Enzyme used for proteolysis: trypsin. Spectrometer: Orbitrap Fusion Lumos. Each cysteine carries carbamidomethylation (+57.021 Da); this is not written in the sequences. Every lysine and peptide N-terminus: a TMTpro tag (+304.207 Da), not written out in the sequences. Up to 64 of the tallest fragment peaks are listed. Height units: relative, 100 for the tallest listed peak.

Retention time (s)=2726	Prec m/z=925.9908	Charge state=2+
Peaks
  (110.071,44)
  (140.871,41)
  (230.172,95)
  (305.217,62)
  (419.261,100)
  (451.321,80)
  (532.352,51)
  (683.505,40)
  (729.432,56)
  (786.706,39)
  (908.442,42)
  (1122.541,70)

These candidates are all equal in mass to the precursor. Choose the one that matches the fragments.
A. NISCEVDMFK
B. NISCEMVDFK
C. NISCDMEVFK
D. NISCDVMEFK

The answer is A, NISCEVDMFK.

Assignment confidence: 99%
Explained peaks:
419.261,b1
451.321,y1
1122.541,b7
305.217,tag ion
729.432,y3
532.352,b2
908.442,b5